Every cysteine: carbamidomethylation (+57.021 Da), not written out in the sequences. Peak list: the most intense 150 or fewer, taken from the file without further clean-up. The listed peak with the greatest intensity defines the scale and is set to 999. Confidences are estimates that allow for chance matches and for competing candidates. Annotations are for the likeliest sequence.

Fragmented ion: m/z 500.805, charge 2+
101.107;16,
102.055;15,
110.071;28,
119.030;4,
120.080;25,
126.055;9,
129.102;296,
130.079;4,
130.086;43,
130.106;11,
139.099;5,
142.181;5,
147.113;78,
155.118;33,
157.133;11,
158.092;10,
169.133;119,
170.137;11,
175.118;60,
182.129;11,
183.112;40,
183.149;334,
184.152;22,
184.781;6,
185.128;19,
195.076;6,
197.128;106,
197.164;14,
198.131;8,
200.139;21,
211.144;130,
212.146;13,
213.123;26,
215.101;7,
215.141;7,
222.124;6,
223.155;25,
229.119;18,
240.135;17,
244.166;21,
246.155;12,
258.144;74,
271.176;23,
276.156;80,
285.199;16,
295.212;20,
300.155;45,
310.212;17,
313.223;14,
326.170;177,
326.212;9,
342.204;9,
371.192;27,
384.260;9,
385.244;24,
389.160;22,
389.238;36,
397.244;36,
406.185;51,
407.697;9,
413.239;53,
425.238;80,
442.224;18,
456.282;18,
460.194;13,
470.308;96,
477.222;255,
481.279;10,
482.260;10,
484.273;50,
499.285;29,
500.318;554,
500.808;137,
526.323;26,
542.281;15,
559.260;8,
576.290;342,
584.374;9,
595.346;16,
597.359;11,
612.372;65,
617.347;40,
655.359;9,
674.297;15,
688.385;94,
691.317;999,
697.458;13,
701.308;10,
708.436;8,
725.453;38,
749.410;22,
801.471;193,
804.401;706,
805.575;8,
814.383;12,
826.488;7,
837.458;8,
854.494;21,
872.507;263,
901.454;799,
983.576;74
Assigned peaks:
147.113 → y1
276.156 → y2
389.238 → y3
617.347 → y5
688.385 → y6
801.471 → y7
872.507 → y8
200.139 → b2
313.223 → b3
384.260 → b4
612.372 → b6
725.453 → b7
854.494 → b8
129.102 → y1-H2O
130.086 → y1-NH3
258.144 → y2-H2O
182.129 → b2-H2O
183.112 → b2-NH3
295.212 → b3-H2O
481.279 → b5-H2O
482.260 → b5-NH3
595.346 → b6-NH3
101.107 → a1
584.374 → a6
697.458 → a7
500.808 → precursor 2+
102.055 → imm(E)
130.106 → y1-H2O 13C
ID: KALADLIEK
Confidence: 0.99
Not ruled out: none in contention
PTMs: none
Molecular formula: C45H81N11O14
Calculated mass: 999.5964 Da
Matched intensity: 22%
Backbone bonds with an ion: 7 of 8
Measured neutral mass: 999.595 Da

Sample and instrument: enzyme=trypsin. These spectra were measured on Orbitrap Fusion Lumos.